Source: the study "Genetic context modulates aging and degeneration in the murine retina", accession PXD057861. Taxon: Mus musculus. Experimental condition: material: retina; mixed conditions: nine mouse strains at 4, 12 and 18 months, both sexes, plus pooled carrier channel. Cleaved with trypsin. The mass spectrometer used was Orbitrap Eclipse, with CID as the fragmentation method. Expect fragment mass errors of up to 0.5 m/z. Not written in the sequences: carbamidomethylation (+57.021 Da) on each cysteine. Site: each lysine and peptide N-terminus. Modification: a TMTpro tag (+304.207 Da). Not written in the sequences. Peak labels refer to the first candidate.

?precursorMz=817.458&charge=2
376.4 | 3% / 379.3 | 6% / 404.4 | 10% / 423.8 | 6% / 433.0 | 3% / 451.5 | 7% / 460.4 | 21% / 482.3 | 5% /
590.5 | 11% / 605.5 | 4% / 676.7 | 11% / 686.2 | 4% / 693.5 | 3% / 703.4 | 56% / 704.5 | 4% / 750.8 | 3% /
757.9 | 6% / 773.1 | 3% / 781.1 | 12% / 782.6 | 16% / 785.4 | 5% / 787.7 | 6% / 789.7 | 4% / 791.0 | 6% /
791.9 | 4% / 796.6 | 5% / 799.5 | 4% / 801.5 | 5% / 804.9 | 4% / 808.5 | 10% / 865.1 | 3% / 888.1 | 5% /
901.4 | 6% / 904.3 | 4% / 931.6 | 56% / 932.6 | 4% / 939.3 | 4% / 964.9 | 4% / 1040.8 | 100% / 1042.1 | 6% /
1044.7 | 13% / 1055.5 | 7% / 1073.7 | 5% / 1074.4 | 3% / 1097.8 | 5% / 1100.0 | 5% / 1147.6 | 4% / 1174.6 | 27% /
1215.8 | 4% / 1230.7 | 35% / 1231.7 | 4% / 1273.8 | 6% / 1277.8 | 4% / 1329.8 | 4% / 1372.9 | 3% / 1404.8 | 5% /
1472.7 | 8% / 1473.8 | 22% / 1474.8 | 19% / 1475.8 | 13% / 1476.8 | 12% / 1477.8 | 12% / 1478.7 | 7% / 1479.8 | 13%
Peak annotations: 376.4 (a1+) | 404.4 (b1+) | 460.4 (y4+) | 590.5 (b3+) | 703.4 (y6+ or b4+) | 801.5 (y7-NH3+) | 808.5 (precursor-H2O++) | 931.6 (y8+ or b6+) | 1044.7 (y9+) | 1174.6 (b8+) | 1230.7 (y11+) | 1231.7 (y11+ isotope) | 1273.8 (b9+) | 1372.9 (b10+)
Candidate: VGELLDQDVVSR
Conf.: 0.99
Alternative assignments: nothing close
Modified residues: only the fixed ones
Formula: C64[13C]7H121N17[15N]2O24
Explained intensity: 38%
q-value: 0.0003
Measured neutral mass: 1632.901 Da